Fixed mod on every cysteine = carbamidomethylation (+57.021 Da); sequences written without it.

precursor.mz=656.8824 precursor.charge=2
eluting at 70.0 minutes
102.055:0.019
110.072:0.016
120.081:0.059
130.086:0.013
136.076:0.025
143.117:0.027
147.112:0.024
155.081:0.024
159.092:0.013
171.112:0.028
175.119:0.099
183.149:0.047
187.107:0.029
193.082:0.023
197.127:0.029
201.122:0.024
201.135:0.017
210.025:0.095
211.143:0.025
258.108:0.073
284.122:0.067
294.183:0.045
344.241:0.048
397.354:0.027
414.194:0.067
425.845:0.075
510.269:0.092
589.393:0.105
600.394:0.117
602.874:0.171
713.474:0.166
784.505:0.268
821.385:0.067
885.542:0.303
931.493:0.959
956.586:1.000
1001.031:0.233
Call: AGEVATALALLQR - 0.99
Modifications: none; Elemental formula: C57H101N17O18; Theoretical neutral mass: 1311.7510 Da; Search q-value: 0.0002; From protein: Uncharacterized protein (CHLRE_03g189605v5, A0A2K3DY83); Location: 595-607; Neutral mass: 1311.750 Da; Residues whose order the peaks leave open: A1-E3, L8-Q12
Matched peaks:
| m/z | ion |
|---|---|
| 102.055 | imm(E) |
| 143.117 | internal VA-CO |
| 171.112 | internal VA |
| 175.119 | y1 |
| 258.108 | b3 |
| 713.474 | y6 |
| 784.505 | y7 |
| 885.542 | y8 |
| 956.586 | y9 |

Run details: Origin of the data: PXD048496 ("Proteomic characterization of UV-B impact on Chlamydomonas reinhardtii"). The sample was taken from Chlamydomonas reinhardtii. Sample details: material: cells, membrane-enriched pellet; treatment: control (UV-B blocked); time: 16 h; medium: High Salt Medium. For digestion, trypsin was used. Data acquired on Q Exactive HF.